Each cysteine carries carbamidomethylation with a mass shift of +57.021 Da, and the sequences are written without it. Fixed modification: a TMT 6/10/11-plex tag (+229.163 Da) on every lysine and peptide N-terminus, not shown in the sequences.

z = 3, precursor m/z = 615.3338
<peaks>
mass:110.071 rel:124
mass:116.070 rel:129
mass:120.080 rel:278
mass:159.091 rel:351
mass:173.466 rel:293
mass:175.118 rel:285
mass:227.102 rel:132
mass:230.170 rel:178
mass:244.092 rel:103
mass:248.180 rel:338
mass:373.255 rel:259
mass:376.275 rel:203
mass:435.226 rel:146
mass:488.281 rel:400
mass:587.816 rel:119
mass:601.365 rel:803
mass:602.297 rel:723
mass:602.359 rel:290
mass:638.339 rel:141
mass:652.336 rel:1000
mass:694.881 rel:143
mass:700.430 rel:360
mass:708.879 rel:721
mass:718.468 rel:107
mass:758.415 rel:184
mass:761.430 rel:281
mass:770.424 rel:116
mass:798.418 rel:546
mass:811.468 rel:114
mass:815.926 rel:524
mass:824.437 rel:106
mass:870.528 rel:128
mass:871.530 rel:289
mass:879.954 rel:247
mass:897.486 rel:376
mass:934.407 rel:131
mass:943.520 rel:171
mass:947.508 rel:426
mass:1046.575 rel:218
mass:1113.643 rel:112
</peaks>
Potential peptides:
  GEGEPVVWFPQTIR [very likely, 90%]
PTMs: only the fixed ones
Matched intensity: 33%
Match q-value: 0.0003
Protein match: Ubiquitin carboxyl-terminal hydrolase (CTHT_0032880, G0S5G5)
Location: 93-106
Observed mass: 1842.980 Da
What each peak is:
y1 175.118
y6 761.430
y7 947.508
y8 1046.575
b4 602.297
b6 798.418
b7 897.486
a6 770.424
immonium F 120.080
immonium W 159.091
cleaved tag 230.170

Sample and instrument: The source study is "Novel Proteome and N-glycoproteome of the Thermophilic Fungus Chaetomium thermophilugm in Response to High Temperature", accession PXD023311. Sample origin: Thermochaetoides thermophila. Protein cleavage by trypsin. For these measurements the instrument was Q Exactive Plus and fragmentation was done by HCD.